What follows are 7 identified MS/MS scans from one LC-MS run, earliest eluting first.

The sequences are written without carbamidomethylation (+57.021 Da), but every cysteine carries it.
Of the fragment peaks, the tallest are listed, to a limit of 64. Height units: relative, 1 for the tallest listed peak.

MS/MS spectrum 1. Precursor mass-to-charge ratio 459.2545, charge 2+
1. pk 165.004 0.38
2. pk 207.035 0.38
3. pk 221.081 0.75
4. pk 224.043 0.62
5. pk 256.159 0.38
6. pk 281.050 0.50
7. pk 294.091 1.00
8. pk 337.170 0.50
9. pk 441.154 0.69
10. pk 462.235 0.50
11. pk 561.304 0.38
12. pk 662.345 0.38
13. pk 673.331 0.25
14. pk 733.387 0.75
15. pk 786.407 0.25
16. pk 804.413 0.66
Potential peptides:
1) LAATVEASR [secure, 99%]
PTMs: none
Formula: C38H68N12O14
Bonds covered: 5 of 8
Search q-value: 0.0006
Order not fixed by the main ion series: E6-R9
Fragment annotation:
- y4, 462.235
- y5, 561.304
- y6, 662.345
- y7, 733.387
- y8-18, 786.407
- y8, 804.413

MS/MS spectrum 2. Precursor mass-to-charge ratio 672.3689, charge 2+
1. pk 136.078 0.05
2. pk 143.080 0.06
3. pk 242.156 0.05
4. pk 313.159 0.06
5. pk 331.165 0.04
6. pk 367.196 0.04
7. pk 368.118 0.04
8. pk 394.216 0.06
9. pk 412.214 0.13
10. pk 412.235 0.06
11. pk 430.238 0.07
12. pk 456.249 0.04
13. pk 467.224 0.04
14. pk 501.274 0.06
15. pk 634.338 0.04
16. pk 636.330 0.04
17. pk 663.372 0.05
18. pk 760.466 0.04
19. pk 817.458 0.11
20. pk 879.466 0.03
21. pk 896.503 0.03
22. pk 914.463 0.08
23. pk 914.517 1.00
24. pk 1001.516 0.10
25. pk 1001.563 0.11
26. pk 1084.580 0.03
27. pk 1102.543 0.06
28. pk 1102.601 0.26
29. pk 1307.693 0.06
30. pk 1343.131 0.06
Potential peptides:
1) AAVTSPGGTTAAALR [probable, 90%]
PTMs: none
Formula: C56H98N18O20
Bonds covered: 6 of 14
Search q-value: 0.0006
Order not fixed by the main ion series: G7-A11, A12-R15
Fragment annotation:
- b2, 143.080
- int GTTA, 331.165
- b5-18, 412.214
- b5, 430.238
- y11(2+), 501.274
- p-18(2+), 663.372
- y9, 817.458
- y10-18, 896.503
- b11, 914.463
- y10, 914.517
- y11, 1001.563
- y12-18, 1084.580
- y12, 1102.601

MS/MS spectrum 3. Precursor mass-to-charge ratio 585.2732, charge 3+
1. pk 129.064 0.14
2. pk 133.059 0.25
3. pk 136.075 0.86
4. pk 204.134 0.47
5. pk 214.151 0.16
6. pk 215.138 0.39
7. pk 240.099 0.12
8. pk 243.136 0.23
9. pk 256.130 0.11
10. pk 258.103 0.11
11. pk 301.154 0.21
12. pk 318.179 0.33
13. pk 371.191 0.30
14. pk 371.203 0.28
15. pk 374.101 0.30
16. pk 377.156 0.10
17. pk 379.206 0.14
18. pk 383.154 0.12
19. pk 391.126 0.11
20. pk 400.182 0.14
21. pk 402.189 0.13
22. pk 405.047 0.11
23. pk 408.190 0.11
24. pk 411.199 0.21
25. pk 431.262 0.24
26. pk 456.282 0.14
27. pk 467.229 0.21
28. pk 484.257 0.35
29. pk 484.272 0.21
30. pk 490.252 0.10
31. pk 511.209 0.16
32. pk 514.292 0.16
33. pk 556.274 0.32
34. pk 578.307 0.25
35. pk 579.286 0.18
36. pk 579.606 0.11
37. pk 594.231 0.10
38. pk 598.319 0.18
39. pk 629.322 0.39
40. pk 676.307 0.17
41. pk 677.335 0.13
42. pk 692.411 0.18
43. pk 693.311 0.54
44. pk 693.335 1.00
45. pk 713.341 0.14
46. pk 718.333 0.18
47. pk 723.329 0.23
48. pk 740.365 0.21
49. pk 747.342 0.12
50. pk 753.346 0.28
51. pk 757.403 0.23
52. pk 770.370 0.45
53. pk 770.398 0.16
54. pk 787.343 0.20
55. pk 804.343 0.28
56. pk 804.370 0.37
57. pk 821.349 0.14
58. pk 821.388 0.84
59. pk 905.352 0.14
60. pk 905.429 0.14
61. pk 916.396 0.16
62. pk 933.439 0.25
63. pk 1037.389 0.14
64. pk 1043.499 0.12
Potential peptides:
1) LEQINDGYQDM(+15.99)LNGK [secure, 99%]
PTMs: oxidation on M11
Formula: C73H116N20O28S
Bonds covered: 12 of 14
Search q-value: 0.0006
Order not fixed by the main ion series: L1-E2, G14-K15
Fragment annotation:
- imm. Y, 136.075
- y2, 204.134
- a2, 215.138
- b2, 243.136
- y3-17, 301.154
- y3, 318.179
- b3, 371.191
- int INDG, 400.182
- y7-18(2+), 402.189
- y7(2+), 411.199
- y4, 431.262
- a4, 456.282
- b4, 484.272
- y5, 578.307
- p-17(3+), 579.606
- b5, 598.319
- y6-17, 676.307
- y6, 693.335
- b6, 713.341
- y13-18(2+), 747.342
- b7-17, 753.346
- b7, 770.370
- y7-17, 804.343
- y7, 821.388
- b8-17, 916.396
- b8, 933.439
- b9-18, 1043.499

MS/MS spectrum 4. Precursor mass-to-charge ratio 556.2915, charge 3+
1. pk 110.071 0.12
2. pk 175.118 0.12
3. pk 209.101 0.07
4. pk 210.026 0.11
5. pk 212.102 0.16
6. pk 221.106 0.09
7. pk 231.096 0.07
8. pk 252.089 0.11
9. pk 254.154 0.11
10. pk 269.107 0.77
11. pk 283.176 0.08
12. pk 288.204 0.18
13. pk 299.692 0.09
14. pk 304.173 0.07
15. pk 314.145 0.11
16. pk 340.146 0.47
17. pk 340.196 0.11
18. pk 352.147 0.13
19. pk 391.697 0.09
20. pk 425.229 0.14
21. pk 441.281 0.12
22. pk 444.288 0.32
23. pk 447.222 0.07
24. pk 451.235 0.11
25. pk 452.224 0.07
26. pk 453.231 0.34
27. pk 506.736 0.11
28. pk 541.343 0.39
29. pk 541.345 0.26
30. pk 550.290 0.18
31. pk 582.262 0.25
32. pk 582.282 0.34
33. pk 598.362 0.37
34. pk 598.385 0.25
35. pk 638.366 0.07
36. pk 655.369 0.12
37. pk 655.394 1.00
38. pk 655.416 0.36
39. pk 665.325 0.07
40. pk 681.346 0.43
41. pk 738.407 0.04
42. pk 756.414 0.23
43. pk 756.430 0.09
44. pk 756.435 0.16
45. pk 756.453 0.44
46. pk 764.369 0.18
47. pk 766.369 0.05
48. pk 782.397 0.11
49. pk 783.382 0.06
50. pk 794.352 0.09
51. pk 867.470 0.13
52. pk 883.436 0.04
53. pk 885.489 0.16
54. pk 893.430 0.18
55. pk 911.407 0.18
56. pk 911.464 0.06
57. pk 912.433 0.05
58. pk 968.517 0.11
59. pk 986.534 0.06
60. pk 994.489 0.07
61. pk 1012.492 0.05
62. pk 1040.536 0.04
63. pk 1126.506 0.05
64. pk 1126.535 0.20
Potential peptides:
1) MHAIEVTETGGPGVLR [secure, 99%]
PTMs: none
Formula: C71H119N21O23S
Bonds covered: 13 of 15
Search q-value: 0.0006
Order not fixed by the main ion series: M1-H2, G13-V14
Fragment annotation:
- imm. H, 110.071
- y1, 175.118
- int GGP, 212.102
- int TE, 231.096
- b2, 269.107
- y2, 288.204
- y6(2+), 299.692
- b3, 340.146
- b7(2+), 391.697
- y4, 444.288
- b4, 453.231
- b9(2+), 506.736
- y5, 541.345
- p-18(3+), 550.290
- b5, 582.262
- y6, 598.362
- y7-17, 638.366
- y13-18(2+), 655.369
- y7, 655.394
- b6, 681.346
- y8, 756.435
- b7-18, 764.369
- b7, 782.397
- y9-18, 867.470
- y9, 885.489
- b8-18, 893.430
- y10-18, 968.517
- y10, 986.534
- b9, 1012.492
- b11, 1126.506

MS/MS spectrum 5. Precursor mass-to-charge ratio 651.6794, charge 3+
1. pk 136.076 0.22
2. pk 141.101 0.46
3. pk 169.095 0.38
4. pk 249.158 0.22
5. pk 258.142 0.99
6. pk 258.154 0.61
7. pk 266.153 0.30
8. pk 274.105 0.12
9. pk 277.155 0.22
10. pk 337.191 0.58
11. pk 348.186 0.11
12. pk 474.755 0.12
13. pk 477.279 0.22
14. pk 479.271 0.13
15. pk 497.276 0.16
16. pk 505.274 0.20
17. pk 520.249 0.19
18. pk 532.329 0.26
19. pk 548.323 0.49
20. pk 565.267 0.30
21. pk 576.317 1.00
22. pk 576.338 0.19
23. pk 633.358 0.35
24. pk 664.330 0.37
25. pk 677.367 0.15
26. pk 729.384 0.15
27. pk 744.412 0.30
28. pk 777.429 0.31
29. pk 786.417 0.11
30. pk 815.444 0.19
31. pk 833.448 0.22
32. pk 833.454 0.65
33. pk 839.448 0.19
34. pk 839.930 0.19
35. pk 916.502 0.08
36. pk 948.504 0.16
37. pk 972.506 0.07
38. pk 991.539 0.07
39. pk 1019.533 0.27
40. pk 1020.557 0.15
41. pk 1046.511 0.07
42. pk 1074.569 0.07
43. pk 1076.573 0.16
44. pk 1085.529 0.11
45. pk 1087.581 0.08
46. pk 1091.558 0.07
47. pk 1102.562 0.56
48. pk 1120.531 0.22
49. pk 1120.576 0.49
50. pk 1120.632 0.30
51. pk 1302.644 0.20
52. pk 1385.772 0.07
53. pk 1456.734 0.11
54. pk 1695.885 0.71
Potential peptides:
1) ADIQHVLNGATPPAAPAAPAA [probable, 90%]
PTMs: none
Formula: C86H137N25O27
Bonds covered: 8 of 20
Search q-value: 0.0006
Order not fixed by the main ion series: A1-H5, N8-G9, P12-A15, P16-A18, P19-A21
Fragment annotation:
- y3, 258.142
- int PPA, 266.153
- b9(2+), 474.755
- y6, 497.276
- b5, 565.267
- b6, 664.330
- b7, 777.429
- y10, 833.454
- b18-18(2+), 839.448
- b18-17(2+), 839.930
- y11-18, 916.502
- b9, 948.504
- a10, 991.539
- b10, 1019.533
- b11-18, 1102.562
- b11, 1120.576
- b15, 1456.734
- b18, 1695.885

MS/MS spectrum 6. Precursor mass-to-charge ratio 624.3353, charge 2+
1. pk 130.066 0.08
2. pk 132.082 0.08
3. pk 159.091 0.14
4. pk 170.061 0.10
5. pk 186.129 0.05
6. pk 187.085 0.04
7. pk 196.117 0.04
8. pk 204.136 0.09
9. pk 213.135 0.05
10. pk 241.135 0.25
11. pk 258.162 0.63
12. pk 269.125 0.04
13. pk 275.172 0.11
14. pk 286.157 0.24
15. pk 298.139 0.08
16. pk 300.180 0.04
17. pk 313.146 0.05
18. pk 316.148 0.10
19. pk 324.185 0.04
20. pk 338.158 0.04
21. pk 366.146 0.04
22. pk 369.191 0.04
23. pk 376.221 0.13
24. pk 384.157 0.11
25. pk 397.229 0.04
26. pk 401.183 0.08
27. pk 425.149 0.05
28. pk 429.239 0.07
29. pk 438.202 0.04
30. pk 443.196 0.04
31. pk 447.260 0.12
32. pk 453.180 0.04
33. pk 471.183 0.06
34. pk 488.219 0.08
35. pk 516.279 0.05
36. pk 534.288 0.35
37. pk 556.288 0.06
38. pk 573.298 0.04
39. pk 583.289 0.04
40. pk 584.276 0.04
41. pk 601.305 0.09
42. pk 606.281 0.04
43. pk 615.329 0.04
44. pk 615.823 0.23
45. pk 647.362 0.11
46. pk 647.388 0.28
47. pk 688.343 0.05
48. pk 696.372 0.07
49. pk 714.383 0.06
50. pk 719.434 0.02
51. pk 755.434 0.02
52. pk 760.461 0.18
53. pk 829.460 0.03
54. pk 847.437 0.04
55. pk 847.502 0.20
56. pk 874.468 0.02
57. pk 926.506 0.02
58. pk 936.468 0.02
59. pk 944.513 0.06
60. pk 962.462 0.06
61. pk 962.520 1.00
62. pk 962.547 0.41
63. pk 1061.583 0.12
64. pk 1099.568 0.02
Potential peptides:
1) WVDSLLSATAGK [secure, 99%]
PTMs: none
Formula: C56H90N14O18
Bonds covered: 10 of 11
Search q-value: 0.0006
Order not fixed by the main ion series: G11-K12
Fragment annotation:
- imm. W, 159.091
- y2, 204.136
- a2, 258.162
- y3, 275.172
- b2, 286.157
- y7(2+), 324.185
- y4, 376.221
- b3, 401.183
- y5-18, 429.239
- y5, 447.260
- b4, 488.219
- y6-18, 516.279
- y6, 534.288
- b5-18, 583.289
- b5, 601.305
- p-18(2+), 615.329
- p-17(2+), 615.823
- y7, 647.362
- b6-18, 696.372
- b6, 714.383
- y8, 760.461
- y9, 847.502
- y10-18, 944.513
- y10, 962.520
- y11, 1061.583

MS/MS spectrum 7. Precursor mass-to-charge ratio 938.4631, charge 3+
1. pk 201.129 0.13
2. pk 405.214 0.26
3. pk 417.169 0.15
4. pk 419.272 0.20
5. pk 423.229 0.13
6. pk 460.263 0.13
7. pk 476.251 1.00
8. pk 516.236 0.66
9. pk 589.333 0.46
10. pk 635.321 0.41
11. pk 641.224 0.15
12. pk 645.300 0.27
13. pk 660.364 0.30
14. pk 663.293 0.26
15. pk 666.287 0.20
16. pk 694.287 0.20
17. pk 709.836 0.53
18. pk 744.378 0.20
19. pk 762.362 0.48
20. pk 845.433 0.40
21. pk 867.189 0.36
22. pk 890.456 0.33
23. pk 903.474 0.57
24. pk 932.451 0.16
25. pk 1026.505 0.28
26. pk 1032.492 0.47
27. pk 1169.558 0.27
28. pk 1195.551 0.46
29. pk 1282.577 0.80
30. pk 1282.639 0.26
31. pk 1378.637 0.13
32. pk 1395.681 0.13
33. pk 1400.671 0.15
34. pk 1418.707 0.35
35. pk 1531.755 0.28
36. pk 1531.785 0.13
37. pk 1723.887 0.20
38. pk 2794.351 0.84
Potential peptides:
1) EATDVFVQGSGDVLISYENEAIATER [probable, 90%]
PTMs: none
Formula: C121H189N31O46
Bonds covered: 13 of 25
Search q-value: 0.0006
Order not fixed by the main ion series: E1-D4, Q8-S10, G11-L14, E18-E20, T24-R26
Fragment annotation:
- y3, 405.214
- b4, 417.169
- y4, 476.251
- b5, 516.236
- y5, 589.333
- b6-18, 645.300
- y6, 660.364
- b6, 663.293
- b7, 762.362
- y16(2+), 890.456
- p-18(3+), 932.451
- y19(2+), 1026.505
- y9, 1032.492
- y10, 1195.551
- y11, 1282.577
- y12-17, 1378.637
- y12, 1395.681
- b14-18, 1400.671
- b14, 1418.707
- b15, 1531.755

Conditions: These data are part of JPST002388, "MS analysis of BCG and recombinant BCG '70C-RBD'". Digested with trypsin. Instrument = TripleTOF 5600.